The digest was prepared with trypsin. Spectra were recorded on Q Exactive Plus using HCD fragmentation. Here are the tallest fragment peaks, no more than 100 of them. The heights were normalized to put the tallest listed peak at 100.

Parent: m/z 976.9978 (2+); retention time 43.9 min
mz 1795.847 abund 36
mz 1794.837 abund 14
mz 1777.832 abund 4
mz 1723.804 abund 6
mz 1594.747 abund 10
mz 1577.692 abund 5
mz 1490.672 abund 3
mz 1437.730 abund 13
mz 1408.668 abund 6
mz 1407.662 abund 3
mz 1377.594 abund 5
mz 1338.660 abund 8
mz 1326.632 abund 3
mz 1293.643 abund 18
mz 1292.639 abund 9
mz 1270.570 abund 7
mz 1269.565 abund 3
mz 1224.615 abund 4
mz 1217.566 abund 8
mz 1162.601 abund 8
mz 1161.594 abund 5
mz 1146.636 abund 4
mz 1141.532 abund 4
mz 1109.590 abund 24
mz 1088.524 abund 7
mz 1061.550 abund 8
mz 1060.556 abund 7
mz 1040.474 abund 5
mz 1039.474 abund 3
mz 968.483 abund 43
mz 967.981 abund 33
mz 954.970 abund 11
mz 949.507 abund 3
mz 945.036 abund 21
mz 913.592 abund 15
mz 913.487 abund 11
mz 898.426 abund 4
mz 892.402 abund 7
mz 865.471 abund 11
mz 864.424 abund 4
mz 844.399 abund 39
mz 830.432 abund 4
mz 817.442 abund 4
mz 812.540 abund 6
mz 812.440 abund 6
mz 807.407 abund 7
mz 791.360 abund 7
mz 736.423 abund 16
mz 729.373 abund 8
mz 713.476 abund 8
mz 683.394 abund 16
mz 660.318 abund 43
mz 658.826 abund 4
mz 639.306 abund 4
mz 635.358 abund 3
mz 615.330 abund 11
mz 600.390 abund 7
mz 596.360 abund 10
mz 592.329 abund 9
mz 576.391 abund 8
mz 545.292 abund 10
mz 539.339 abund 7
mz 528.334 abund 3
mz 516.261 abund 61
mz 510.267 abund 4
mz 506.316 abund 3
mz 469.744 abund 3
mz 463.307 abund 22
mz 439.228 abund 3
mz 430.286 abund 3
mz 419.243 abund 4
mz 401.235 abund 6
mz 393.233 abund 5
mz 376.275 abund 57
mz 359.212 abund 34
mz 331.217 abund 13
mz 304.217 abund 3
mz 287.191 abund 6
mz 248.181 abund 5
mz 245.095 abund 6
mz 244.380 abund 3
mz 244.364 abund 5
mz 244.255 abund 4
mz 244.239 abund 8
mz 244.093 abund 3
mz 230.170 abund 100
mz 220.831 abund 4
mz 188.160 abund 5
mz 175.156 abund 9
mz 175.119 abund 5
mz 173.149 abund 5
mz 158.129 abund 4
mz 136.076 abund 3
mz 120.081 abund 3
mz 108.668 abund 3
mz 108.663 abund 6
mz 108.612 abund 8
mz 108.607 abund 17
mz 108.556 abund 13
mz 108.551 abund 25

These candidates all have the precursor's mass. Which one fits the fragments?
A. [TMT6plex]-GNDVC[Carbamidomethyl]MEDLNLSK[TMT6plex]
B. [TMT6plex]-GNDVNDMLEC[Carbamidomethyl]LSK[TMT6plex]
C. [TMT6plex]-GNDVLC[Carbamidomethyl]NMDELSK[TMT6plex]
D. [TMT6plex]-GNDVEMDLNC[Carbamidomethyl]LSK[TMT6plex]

B
Per candidate, the matched b and y ions number 12 for A, 19 for B, 12 for C and 14 for D.

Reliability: confident
Peak labels: [(230.170, "tag ion"), (287.191, "b1"), (376.275, "y1"), (401.235, "b2"), (463.307, "y2"), (516.261, "b3"), (576.391, "y3"), (615.330, "b4"), (729.373, "b5"), (736.423, "y4"), (844.399, "b6"), (865.471, "y5"), (967.981, "p-H2O^2"), (968.483, "p-NH3^2"), (1088.524, "b8"), (1109.590, "y7"), (1217.566, "b9"), (1224.615, "y8"), (1338.660, "y9"), (1377.594, "b10"), (1437.730, "y10"), (1490.672, "b11")]